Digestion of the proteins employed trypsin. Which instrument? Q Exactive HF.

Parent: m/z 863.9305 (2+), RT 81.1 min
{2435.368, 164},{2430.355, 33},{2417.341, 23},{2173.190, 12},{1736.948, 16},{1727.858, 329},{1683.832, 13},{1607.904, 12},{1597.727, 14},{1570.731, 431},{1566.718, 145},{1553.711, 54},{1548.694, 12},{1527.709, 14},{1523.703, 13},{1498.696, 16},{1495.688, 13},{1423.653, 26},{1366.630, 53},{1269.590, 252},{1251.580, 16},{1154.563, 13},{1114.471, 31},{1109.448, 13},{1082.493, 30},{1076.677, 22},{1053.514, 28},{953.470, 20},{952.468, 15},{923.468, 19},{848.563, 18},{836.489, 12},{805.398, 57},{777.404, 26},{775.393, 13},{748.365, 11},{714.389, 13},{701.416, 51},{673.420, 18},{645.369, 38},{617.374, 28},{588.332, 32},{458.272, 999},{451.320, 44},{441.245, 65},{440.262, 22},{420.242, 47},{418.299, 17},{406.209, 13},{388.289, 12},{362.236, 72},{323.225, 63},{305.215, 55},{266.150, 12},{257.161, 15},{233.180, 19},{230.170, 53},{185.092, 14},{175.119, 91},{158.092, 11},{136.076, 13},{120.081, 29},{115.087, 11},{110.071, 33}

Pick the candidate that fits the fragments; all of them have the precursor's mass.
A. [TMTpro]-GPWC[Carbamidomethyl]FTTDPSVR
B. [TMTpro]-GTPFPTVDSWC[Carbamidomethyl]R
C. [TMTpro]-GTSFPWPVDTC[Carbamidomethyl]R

It is A, [TMTpro]-GPWC[Carbamidomethyl]FTTDPSVR.

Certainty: almost certain
Labelled peaks:
120.08: imm. F
158.09: y1-17
175.12: y1
185.09: int(PS)
257.16: y2-17
305.22: cleaved tag
362.24: b1
440.26: y4-18
441.25: y4-17
458.27: y4
617.37: a3
645.37: b3
775.39: y7
777.40: a4
805.40: b4
952.47: b5
1053.51: b6
1082.49: y9
1154.56: b7
1251.58: b8-18
1269.59: b8
1366.63: b9